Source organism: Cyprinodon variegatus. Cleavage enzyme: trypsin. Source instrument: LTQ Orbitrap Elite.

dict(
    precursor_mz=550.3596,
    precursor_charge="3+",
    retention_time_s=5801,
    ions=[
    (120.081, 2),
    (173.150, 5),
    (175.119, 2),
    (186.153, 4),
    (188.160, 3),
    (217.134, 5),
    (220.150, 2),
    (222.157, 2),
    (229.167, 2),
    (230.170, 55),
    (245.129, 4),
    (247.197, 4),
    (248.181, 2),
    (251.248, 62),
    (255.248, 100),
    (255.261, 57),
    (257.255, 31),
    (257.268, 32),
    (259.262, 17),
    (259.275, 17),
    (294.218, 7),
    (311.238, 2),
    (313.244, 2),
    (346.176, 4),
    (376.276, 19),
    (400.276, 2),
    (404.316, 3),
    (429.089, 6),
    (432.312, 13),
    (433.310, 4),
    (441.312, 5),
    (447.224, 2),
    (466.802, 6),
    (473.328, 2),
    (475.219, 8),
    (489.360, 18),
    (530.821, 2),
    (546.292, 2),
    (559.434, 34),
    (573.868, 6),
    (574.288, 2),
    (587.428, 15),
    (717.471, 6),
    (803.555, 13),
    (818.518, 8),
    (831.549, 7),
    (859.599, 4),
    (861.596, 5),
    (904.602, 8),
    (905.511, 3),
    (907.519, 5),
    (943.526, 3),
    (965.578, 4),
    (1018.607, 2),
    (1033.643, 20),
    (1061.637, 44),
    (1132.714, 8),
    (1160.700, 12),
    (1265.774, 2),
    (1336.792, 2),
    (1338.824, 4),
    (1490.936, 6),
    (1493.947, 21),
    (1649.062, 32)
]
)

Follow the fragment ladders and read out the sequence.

Given a precursor m/z of 550.3596 and a charge of 3+, the neutral mass equals 1648.057 Da.

For the y series, read from the C-terminus and start from water plus a proton (19.018):
y1 376.276: +357.258 = K(+229.16)
y2 489.360: +113.084 = L/I
y4 717.471: +228.111 = a gap consistent with D + L/I, or E + V, or M + P
y5 818.518: +101.047 = T
y6 965.578: +147.060 = F
Step from the last y ion to MH+: 683.49 = a gap consistent with K(+229.16) + P, after taking off the terminal +229.16

In the b series, reading runs from the N-terminus and begins at a proton (1.007):
b1 587.428: +586.421 = K(+229.16) with the terminal +229.16
b3 831.549: +244.121 = a gap consistent with F + P, or L/I + M
b5 1061.637: +230.088 = a gap consistent with E + T
b6 1160.700: +99.063 = V
Mass difference, last b ion to MH+ minus H2O: 470.35 = a gap consistent with K(+229.16) + L/I

Between the cleavages of b 587.428 and y 965.578, by the precursor mass: 97.07 = P
Between the cleavages of b 1061.637 and y 717.471, by the precursor mass: 129.04 = E

So the match is (+229.16)-K(+229.16)PFTEVIK(+229.16), and its mass works out to 1648.053 Da. The masses do not tell L from I, so that choice is not read from the ladders.

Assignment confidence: high, 99%
Fragment assignments: 120.081 F immonium, 230.170 whole tag, 294.218 b1++, 346.176 internal PFT, 376.276 y1+, 466.802 b4++, 475.219 internal PFTE, 489.360 y2+, 559.434 a1+, 574.288 internal PFTEV, 587.428 b1+, 717.471 y4+, 803.555 a3+, 818.518 y5+, 831.549 b3+, 965.578 y6+, 1033.643 a5+, 1061.637 b5+, 1132.714 a6+, 1160.700 b6+, 1649.062 precursor+